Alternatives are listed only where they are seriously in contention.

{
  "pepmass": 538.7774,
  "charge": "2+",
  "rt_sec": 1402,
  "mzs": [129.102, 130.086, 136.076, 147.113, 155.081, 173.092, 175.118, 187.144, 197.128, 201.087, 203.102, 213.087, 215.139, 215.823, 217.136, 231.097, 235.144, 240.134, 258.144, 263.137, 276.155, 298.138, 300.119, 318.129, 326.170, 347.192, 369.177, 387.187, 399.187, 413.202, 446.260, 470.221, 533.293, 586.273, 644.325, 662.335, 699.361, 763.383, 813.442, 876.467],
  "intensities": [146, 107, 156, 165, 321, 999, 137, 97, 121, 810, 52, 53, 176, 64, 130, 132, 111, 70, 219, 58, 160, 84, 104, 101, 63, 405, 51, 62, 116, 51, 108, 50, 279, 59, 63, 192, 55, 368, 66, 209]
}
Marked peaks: 129.102: y1-H2O, 130.086: y1-NH3, 147.113: y1, 173.092: a2, 187.144: int(LT-CO), 197.128: int(LT-H2O), 201.087: b2, 203.102: int(TE-CO), 213.087: int(TE-H2O), 215.139: int(LT), 231.097: int(TE), 258.144: y2-H2O, 276.155: y2, 300.119: int(TES-H2O), 318.129: int(TES), 347.192: y3, 387.187: int(ESVA), 446.260: y4, 533.293: y5, 644.325: y6-H2O, 662.335: y6, 763.383: y7, 876.467: y8
Ranking:
* AELTESVAEK: 99%
Mods: none; Molecular formula: C45H77N11O19; Explained intensity: 76%; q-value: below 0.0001; Order taken from the database: A1-E2

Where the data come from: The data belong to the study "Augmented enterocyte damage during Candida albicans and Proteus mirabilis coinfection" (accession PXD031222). The study covers Candida albicans and Proteus mirabilis HI4320. enzyme=trypsin. The measurements were made on Q Exactive HF.